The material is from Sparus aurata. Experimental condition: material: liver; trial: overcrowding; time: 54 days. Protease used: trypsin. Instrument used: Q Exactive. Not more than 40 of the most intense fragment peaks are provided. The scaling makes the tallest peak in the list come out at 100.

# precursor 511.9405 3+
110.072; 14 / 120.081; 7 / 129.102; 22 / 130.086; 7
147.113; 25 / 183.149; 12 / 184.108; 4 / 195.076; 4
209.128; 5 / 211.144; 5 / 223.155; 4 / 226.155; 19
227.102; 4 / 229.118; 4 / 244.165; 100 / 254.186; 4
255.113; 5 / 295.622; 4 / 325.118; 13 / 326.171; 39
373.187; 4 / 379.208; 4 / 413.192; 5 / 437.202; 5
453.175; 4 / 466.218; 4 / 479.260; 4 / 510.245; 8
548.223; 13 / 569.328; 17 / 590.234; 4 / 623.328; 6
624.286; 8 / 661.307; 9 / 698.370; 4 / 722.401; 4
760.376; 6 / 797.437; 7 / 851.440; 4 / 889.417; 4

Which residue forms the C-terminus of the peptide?
Lysine [K].

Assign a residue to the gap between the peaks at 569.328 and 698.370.
The gap is 129.042, which matches glutamate (E), residue mass 129.043.

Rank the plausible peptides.
NPFQHIVEPLDPK (very strong)

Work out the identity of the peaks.
* 147.113 = y1+
* 244.165 = y2+
* 569.328 = y5+
* 698.370 = y6+
* 797.437 = y7+
* 624.286 = b5+
* 129.102 = y1-H2O+
* 130.086 = y1-NH3+
* 226.155 = y2-H2O+
* 195.076 = b2-NH3+
* 184.108 = a2+
* 183.149 = internal-PL-CO
* 211.144 = internal-PL
* 227.102 = internal-EP
* 229.118 = internal-VE
* 326.171 = internal-VEP
* 373.187 = internal-PFQ
* 379.208 = internal-QHI
* 413.192 = internal-FQH
* 479.260 = internal-HIVE
* 510.245 = internal-PFQH
* 623.328 = internal-PFQHI
* 722.401 = internal-PFQHIV
* 110.072 = imm(H)
* 120.081 = imm(F)

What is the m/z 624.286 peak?
The peak at m/z 624.286 comes from b5+, that is, the first 5 residues (NPFQH), charge 1+.

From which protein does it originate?
Cytoplasmic aconitate hydratase (ACO1, A0A671UBX0), residues 7 to 19.

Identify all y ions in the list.
y1, y2, y5, y6 and y7.